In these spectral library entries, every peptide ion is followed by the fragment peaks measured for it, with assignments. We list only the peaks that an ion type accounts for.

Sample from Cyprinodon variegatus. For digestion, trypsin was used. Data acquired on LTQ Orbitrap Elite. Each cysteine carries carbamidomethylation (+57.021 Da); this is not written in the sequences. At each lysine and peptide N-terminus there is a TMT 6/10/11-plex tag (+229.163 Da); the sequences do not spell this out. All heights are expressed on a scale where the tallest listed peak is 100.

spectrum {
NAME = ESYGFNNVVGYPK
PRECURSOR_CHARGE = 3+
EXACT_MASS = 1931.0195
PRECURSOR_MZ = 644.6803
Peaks
120.081(44) "imm(F)"
136.076(32) "imm(Y)"
230.170(42) "cleaved tag"
237.168(14) "y2²⁺"
359.212(13) "b1"
376.276(25) "y1"
446.245(28) "b2"
473.329(100) "y2"
609.311(29) "b3"
636.388(9) "y3"
666.330(94) "b4"
693.414(27) "y4"
785.402(26) "a5"
792.482(22) "y5"
813.397(55) "b5"
927.440(48) "b6"
1024.457(7) "b7-NH3"
1041.483(46) "b7"
}
How sure: 99%

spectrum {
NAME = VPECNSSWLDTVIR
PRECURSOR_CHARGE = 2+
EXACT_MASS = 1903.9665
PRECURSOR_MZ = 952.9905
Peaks
158.092(4) "y1-NH3"
175.119(16) "y1"
230.170(100) "cleaved tag"
271.177(4) "y2-NH3"
288.203(5) "y2"
301.244(33) "a1"
329.239(18) "b1"
387.134(3) "int. PEC"
415.200(3) "int. WLD"
488.319(34) "y4"
501.176(4) "int. PECN"
555.339(3) "b3"
829.398(4) "b5"
1003.468(5) "b7"
1576.738(19) "y13"
}
How sure: 99%

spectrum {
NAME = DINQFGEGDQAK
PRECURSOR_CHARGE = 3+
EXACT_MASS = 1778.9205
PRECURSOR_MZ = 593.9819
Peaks
101.071(21) "imm(Q)"
102.055(10) "imm(E)"
120.081(77) "imm(F)"
159.076(7) "int. GE-CO"
173.055(7) "int. GD"
187.071(10) "int. GE"
205.097(4) "int. FG"
230.170(53) "cleaved tag"
244.093(9) "int. DQ"
345.197(53) "b1"
376.275(98) "y1"
430.286(46) "a2"
447.312(68) "y2"
458.281(55) "b2"
544.329(13) "a3"
558.345(27) "y3-NH3"
572.324(100) "b3"
575.372(18) "y3"
672.388(42) "y4-H2O"
683.355(4) "b4-NH3"
690.397(9) "y4"
700.382(81) "b4"
747.419(18) "y5"
819.456(6) "a5"
847.452(9) "b5"
876.462(5) "y6"
887.440(4) "b6-NH3"
904.472(13) "b6"
933.480(8) "y7"
}
How sure: 99%